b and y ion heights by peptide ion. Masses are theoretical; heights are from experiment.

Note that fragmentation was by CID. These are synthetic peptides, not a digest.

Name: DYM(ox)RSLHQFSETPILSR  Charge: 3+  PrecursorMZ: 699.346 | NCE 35
262.1510/6 y2
279.0975/2 b2
293.1896/5 y5^2
343.7134/3 y6^2
375.2350/7 y3
408.2347/5 y7^2
426.1329/8 b3
460.2082/31 b7^2
488.3191/11 y4
524.2375/93 b8^2
525.2849/38 y9^2
582.2341/10 b4
585.3719/96 y5
589.3142/30 y10^2
597.7717/67 b9^2
641.2877/50 b10^2
657.8437/31 y11^2
669.2661/37 b5
686.4196/70 y6
705.8090/12 b11^2
714.3857/9 y12^2
756.3328/39 b12^2
782.3502/34 b6
804.8592/8 b13^2
815.4622/51 y7
861.4012/12 b14^2
902.4942/100 y8
909.4700/12 y15^2
917.9432/10 b15^2
919.4091/69 b7
961.4593/12 b16^2
991.0016/8 y16^2
1047.4677/7 b8
1049.5626/88 y9
1177.6212/18 y10
1194.5360/4 b9
1314.6801/2 y11
1410.6107/1 b11

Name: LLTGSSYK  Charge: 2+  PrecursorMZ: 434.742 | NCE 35
147.1128/3 y1
227.1754/27 b2
271.1345/1 y5^2
310.1761/1 y2
321.6583/1 y6^2
328.2231/5 b3
378.2003/1 y7^2
385.2445/6 b4
397.2082/1 y3
472.2766/1 b5
484.2402/2 y4
541.2617/8 y5
559.3086/1 b6
642.3093/100 y6
722.3719/1 b7
755.3934/3 y7

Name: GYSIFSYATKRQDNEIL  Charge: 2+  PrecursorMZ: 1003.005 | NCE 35
308.1241/3 b3
374.2286/1 y3
421.2082/1 b4
488.2715/3 y4
508.2802/1 y8^2
568.2766/3 b5
594.3226/3 y10^2
603.2985/2 y5
655.3086/5 b6
675.8542/2 y11^2
701.8593/7 b12^2
719.3702/9 y12^2
731.3570/5 y6
759.3728/53 b13^2
792.9045/17 y13^2
816.3943/21 b14^2
818.3719/10 b7
849.4465/12 y14^2
880.9156/51 b15^2
887.4581/51 y7
889.4091/13 b8
892.9625/13 y15^2
937.4576/100 b16^2
974.4942/16 y16^2
1015.5531/21 y8
1116.6007/26 y9
1118.5516/5 b10
1187.6378/42 y10
1274.6528/15 b11
1350.7012/21 y11
1402.7114/9 b12
1437.7333/34 y12
1517.7383/35 b13
1584.8016/17 y13
1631.7812/1 b14
1697.8857/1 y14
1760.8239/1 b15
1784.9177/2 y15

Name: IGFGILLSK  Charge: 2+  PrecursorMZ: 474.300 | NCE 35
147.1128/2 y1
171.1128/25 b2
234.1448/17 y2
287.2021/1 y5^2
318.1812/14 b3
347.2289/20 y3
375.2027/11 b4
389.2471/65 y7^2
417.7578/1 y8^2
460.3130/44 y4
488.2867/12 b5
573.3970/20 y5
601.3708/10 b6
630.4185/82 y6
714.4549/13 b7
777.4869/100 y7
801.4869/2 b8
834.5084/84 y8

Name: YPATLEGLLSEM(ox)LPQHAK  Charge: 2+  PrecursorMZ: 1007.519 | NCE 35
332.1605/1 b3
355.2088/12 y3
433.2082/8 b4
483.2674/6 y4
546.2922/8 b5
580.3202/79 y5
585.3028/2 y10^2
670.3556/4 y12^2
675.3348/20 b6
693.4042/20 y6
732.3563/8 b7
734.8768/3 y13^2
791.4189/6 y14^2
840.4396/29 y7
841.9427/13 y15^2
845.4404/23 b8
877.4613/22 y16^2
898.9480/35 b16^2
925.9877/16 y17^2
934.4666/39 b17^2
958.5244/30 b9
969.4822/30 y8
1045.5564/5 b10
1056.5143/100 y9
1169.5983/63 y10
1174.5990/11 b11
1282.6824/13 y11
1321.6344/16 b12
1339.7039/65 y12
1434.7185/35 b13
1468.7465/29 y13
1531.7712/10 b14
1581.8304/12 y14
1659.8298/8 b15
1682.8782/3 y15
1753.9153/7 y16
1796.8888/7 b16
1850.9680/1 y17
1867.9259/4 b17

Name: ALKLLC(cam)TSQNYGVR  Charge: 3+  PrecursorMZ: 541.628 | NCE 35
157.1153/3 b3^2
166.1080/1 y3^2
175.1190/9 y1
185.1284/7 b2
213.6574/1 b4^2
247.6397/1 y4^2
270.1994/1 b5^2
274.1874/7 y2
304.6612/1 y5^2
313.2234/8 b3
331.2088/67 y3
400.7386/5 b7^2
426.3075/25 b4
444.2546/14 b8^2
494.2722/66 y4
539.3915/1 b5
542.7457/1 y9^2
599.2877/10 y10^2
608.3151/100 y5
646.8370/53 b11^2
655.8297/17 y11^2
675.3477/6 b12^2
699.4222/30 b6
719.8772/58 y12^2
724.8820/17 b13^2
736.3737/72 y6
776.4193/4 y13^2
800.4698/17 b7
823.4057/35 y7
887.5019/15 b8
924.4534/12 y8
1015.5605/5 b9
1084.4840/1 y9
1129.6034/1 b10
1197.5681/1 y10
1292.6667/1 b11
1310.6521/1 y11
1349.6882/1 b12